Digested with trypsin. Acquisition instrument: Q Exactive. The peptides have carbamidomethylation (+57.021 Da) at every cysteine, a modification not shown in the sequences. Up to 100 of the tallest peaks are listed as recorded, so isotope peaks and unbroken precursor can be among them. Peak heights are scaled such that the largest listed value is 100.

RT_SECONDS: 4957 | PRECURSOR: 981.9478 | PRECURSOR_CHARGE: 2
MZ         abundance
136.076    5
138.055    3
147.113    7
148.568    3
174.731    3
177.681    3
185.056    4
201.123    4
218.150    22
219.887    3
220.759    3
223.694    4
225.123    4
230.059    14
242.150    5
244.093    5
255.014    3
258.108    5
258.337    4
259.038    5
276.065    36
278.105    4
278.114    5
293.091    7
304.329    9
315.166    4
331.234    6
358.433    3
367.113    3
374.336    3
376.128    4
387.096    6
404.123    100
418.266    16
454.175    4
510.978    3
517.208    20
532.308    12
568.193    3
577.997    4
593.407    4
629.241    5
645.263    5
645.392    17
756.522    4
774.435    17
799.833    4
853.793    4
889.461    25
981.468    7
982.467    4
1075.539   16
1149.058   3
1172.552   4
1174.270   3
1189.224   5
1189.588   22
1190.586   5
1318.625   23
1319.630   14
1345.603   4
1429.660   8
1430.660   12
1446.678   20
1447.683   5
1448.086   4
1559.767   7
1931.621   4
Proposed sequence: CDQLQENWDELNSLAK (almost certain)
Modifications: only the fixed ones | Formula: C82H127N23O31S | Precursor error: +1.1 ppm | Matched intensity: 73% | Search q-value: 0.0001 | Measured neutral mass: 1961.881 Da
Fragment ions: 147.11 y1; 218.15 y2; 331.23 y3; 418.27 y4; 532.31 y5; 645.39 y6; 774.44 y7; 889.46 y8; 1075.54 y9; 1189.59 y10; 1318.63 y11; 1446.68 y12; 1559.77 y13; 276.07 b2; 404.12 b3; 517.21 b4; 645.26 b5; 201.12 y2-NH3; 1172.55 y10-NH3; 1429.66 y12-NH3; 387.10 b3-NH3; 376.13 a3; 242.15 internal QL; 244.09 internal DQ; 258.11 internal QE; 315.17 internal LNS; 1190.59 y10 isotope; 1319.63 y11 isotope; 1430.66 y12-NH3 isotope; 1447.68 y12 isotope